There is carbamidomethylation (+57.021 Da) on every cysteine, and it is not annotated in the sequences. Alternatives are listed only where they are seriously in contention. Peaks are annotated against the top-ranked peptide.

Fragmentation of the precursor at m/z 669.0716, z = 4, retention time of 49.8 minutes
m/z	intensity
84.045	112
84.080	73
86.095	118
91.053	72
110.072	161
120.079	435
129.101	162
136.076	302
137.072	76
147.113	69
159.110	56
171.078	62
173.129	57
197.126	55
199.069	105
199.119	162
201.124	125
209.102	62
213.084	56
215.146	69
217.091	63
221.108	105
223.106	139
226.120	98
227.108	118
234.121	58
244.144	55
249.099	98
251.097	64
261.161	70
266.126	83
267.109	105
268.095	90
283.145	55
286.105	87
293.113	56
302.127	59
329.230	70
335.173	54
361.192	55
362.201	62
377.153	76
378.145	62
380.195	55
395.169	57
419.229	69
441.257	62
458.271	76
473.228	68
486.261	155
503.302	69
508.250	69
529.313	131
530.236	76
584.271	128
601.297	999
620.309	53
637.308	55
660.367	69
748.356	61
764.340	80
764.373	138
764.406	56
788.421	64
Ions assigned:
- y1 +K, 147.113
- y3 +TN, 362.201
- y4 +G, 419.229
- y6 +IQ, 660.367
- y7 +Q, 788.421
- y16^3, 637.308
- b2 +RS, 244.144
- b4 +LE, 486.261
- b5 +D, 601.297
- y1-H2O, 129.101
- b5-NH3, 584.271
- a3, 329.230
- a4, 458.271
- int. SL-CO, 173.129
- int. SL, 201.124
- int. EH-H2O, 249.099
- int. HQ, 266.126
- int. EH, 267.109
- int. YE, 293.113
- int. IEH, 380.195
- int. EHQ, 395.169
- int. IEHQ, 508.250
- imm E-H2O, 84.045
- imm K-NH3, 84.080
- imm L/I, 86.095
- imm H, 110.072
- imm F, 120.079
- imm Y, 136.076
Ranked matches:
  RSLEDYFDTSYEIEHQIQGTNK, probability 90%
Calculated mass: 2672.2354 Da
Precursor error: +8.2 ppm
Intensity explained: 58%
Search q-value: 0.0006

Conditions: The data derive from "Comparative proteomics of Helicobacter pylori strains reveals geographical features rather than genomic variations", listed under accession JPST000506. The sample: organism: Helicobacter pylori. Proteins were digested with trypsin.